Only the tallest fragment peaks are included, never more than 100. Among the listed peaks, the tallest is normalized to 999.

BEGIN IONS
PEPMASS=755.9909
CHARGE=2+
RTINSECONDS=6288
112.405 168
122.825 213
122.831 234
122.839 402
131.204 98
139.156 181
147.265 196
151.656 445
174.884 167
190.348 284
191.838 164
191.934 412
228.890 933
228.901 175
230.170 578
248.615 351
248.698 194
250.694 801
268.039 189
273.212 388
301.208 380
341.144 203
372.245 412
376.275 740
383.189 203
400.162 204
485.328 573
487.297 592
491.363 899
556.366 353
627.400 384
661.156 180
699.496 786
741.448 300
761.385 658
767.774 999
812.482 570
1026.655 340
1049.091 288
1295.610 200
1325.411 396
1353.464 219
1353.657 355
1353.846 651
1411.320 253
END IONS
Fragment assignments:
| m/z | ion |
|---|---|
| 376.275 | y1 +K(+229.16) |
| 699.496 | y4 +PLL |
| 1026.655 | y8 |
| 301.208 | b1 +(+229.16)-A |
| 372.245 | b2 +A |
| 485.328 | b3 +I |
| 556.366 | b4 +A |
| 627.400 | b5 +A |
| 741.448 | b6 +N |
| 812.482 | b7 +A |
| 273.212 | a1 |
| 230.170 | whole tag |
Putative peptide: (+229.16)-AAIAANAPLLK(+229.16)
Probability correct: 99%
Share of listed intensity explained: 33%
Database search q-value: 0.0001
Source protein: CCA-adding enzyme (cca, A0AB74ID47)
Location: 183-193
Organism: Lacticaseibacillus rhamnosus
Precursor neutral mass: 1509.967 Da
Order not fixed by the main ion series: P8-L10

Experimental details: Species sampled: Lacticaseibacillus rhamnosus. The sample: strain: BS-Pro-8 (KCTC 15876BP); material: bacterial vesicles (extracellular vesicles and cell-derived vesicles, pooled); method: TMT 6-plex, nano-LC C18, Orbitrap Exploris 480; tmt channels: extracellular vesicles and cell-derived vesicles. Enzyme used for proteolysis: trypsin. The fragmentation method was HCD.